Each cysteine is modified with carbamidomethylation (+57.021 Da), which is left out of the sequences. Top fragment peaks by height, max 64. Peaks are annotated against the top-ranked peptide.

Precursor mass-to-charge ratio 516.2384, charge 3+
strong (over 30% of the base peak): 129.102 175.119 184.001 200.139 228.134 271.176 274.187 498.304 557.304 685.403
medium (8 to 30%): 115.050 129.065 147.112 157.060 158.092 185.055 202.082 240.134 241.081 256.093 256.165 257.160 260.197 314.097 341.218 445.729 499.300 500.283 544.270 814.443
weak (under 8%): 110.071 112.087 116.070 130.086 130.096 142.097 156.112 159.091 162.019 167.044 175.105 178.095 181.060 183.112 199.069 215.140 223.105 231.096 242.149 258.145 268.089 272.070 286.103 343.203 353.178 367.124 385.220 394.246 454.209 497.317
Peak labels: {"112.087": "imm. R-NH3", "158.092": "y1-NH3", "175.119": "y1", "185.055": "b2-NH3", "202.082": "b2", "240.134": "internal EK-H2O", "257.160": "y2-NH3", "258.145": "internal EK", "274.187": "y2", "314.097": "b3-NH3", "343.203": "y6 2+", "385.220": "y3-H2O", "500.283": "y4", "544.270": "y10 2+", "557.304": "y5", "685.403": "y6", "814.443": "y7"}
Putative peptide: SNEEGSEEKGPEVR
Assignment confidence: firm, 99%
Mods: none
Elemental formula: C61H99N19O28
Theoretical neutral mass: 1545.6907 Da
Error: +1.7 ppm
Explained intensity: 44%
Bond coverage: 8 of 13
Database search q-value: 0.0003
Protein: 14-3-3 protein sigma (SFN, P31947)
Position in protein: 69-82
Measured neutral mass: 1545.693 Da
Order taken from the database: S1-N2, G5-E7, P11-E12

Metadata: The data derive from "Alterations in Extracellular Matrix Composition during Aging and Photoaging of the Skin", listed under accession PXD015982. The specimen is from Homo sapiens. Conditions of this sample: material: skin, inner arm (sun-protected); extract: cellular fraction (NaCl/CHAPS). Digestion enzyme: trypsin. Instrument used: LTQ Orbitrap Velos.